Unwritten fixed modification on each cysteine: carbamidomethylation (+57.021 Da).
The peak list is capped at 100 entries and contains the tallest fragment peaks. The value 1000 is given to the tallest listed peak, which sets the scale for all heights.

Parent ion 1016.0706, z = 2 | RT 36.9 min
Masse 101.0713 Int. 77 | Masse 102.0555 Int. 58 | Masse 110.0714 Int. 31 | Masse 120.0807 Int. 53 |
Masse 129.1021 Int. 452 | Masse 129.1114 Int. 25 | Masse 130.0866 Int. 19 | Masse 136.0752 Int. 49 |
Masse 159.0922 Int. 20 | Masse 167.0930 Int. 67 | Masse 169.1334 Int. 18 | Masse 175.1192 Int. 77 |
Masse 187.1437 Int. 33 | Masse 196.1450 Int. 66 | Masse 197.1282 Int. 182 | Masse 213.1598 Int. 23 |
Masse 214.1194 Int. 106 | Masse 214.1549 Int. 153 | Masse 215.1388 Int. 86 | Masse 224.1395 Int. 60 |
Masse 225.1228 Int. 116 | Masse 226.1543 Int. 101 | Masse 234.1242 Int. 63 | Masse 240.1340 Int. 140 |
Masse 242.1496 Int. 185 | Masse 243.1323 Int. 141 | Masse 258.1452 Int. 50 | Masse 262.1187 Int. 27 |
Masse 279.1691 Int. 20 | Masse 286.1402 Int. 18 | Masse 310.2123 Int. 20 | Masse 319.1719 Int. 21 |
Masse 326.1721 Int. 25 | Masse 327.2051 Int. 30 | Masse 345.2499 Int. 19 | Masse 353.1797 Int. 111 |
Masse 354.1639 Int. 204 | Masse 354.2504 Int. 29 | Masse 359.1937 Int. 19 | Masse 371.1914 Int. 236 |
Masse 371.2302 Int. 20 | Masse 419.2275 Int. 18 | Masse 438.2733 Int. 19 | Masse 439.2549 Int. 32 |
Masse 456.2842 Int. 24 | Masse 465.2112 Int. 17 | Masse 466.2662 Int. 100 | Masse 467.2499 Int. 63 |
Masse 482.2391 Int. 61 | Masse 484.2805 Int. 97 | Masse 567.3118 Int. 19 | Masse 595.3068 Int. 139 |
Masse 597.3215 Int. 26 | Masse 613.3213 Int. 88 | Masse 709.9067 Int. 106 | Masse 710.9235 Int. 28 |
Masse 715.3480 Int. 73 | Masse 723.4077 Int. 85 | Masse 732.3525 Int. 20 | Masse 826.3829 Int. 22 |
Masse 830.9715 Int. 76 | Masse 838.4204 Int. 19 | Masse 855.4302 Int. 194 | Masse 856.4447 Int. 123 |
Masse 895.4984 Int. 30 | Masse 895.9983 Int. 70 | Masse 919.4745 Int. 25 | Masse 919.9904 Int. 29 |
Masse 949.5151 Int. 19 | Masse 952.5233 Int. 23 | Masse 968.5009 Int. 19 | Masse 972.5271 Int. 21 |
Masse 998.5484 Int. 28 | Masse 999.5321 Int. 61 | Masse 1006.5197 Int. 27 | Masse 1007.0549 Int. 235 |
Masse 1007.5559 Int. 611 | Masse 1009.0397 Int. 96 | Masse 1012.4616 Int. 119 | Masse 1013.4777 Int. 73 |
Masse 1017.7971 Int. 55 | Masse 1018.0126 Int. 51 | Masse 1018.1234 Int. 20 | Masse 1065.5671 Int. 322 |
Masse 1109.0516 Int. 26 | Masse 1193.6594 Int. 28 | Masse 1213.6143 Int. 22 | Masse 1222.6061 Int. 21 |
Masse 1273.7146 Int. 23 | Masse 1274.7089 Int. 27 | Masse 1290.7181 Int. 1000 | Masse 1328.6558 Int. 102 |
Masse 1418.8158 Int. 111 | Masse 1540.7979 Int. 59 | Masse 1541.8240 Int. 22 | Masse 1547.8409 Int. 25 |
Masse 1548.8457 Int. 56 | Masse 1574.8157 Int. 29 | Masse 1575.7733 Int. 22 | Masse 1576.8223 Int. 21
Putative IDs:
1. QIELEKPKPIPYIYGSR	strong
Modified residues: none
Error: +3.2 ppm
Intensity explained: 66%
Cleavages seen: 12 of 16
From protein: Glucose-6-phosphate 1-dehydrogenase (G6PD, P11413)
Location: 471-487
Organism: Homo sapiens
Neutral mass: 2030.127 Da
Marked peaks: y1 = 175.1192 | y3 = 319.1719 | y4 = 482.2391 | y7 = 855.4302 | y8 = 968.5009 | y9 = 1065.5671 | y10 = 1193.6594 | y11 = 1290.7181 | y12 = 1418.8158 | y12^2+ = 709.9067 | y13 = 1547.8409 | y14^2+ = 830.9715 | y15^2+ = 895.4984 | b2 = 242.1496 | b3 = 371.1914 | b4 = 484.2805 | b5 = 613.3213 | y4-NH3 = 465.2112 | y7-NH3 = 838.4204 | y11-NH3 = 1273.7146 | b2-H2O = 224.1395 | b2-NH3 = 225.1228 | b3-H2O = 353.1797 | b3-NH3 = 354.1639 | b4-H2O = 466.2662 | b4-NH3 = 467.2499 | b5-H2O = 595.3068 | b6-H2O = 723.4077 | b16-H2O^2+ = 919.9904 | a1 = 101.0713 | a2 = 214.1549 | a4 = 456.2842 | precursor-H2O^2+ = 1007.0549 | precursor-NH3^2+ = 1007.5559 | int. IE-CO = 215.1388 | int. KP = 226.1543 | int. EK-H2O = 240.1340 | int. IE = 243.1323 | int. EK = 258.1452 | int. KPK = 354.2504 | int. LEK = 371.2302 | immonium E = 102.0555 | immonium Y = 136.0752 | y11-NH3 M+1 = 1274.7089

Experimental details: The analysed material came from Homo sapiens. Sample conditions: run type: fraction series; strain: HCCLM3; material: cells; health: hepatocellular carcinoma; method: Q Exactive, data-dependent LC-MS/MS. Fragmentation | HCD.